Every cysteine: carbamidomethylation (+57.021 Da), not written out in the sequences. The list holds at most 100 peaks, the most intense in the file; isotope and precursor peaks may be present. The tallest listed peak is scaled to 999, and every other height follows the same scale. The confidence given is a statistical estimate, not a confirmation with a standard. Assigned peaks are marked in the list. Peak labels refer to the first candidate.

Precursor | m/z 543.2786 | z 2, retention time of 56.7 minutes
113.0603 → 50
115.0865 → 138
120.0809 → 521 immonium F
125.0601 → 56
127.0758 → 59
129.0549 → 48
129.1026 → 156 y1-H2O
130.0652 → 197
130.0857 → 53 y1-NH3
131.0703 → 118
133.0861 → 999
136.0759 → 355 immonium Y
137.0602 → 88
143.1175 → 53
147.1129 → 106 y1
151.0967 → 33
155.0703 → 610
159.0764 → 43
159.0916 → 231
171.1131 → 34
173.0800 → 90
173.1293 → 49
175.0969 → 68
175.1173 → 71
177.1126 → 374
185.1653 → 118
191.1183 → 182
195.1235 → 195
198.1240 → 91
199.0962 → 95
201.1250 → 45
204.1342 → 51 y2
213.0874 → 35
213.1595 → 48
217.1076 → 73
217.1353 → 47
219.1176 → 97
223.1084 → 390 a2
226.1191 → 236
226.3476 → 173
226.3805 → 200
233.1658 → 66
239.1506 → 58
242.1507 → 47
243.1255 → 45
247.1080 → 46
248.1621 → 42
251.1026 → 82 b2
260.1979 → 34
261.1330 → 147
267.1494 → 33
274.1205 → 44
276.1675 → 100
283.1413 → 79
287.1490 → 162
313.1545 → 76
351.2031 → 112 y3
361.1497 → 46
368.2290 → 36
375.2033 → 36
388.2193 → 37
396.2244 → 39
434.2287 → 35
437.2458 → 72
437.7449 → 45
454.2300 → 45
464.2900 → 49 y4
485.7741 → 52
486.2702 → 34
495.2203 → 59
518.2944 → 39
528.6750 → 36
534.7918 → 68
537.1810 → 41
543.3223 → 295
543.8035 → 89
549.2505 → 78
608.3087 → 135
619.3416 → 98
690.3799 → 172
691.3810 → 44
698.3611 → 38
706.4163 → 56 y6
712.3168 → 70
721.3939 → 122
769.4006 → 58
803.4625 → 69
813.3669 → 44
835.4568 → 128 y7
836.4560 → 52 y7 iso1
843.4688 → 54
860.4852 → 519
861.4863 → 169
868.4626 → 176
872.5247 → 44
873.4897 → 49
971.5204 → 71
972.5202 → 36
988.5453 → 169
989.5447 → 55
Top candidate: SYEEIIFGK
Conf.: 0.99
Modifications: none
Formula: C51H76N10O16
Theoretical neutral mass: 1084.5441 Da
Protein match: Transcription factor HIVEP2 (HIVEP2, P31629)
Protein positions: 420-428
Taxon: Homo sapiens
Stretches of unproven order: S1-Y2, E4-I5

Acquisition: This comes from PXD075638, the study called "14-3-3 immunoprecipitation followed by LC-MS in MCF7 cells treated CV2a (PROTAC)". Organism: Homo sapiens. The sample: strain: MCF7; material: cells; extract: pan-14-3-3 immunoprecipitation. Proteolytic enzyme: trypsin. Instrument: Orbitrap Exploris 480; fragmentation: HCD.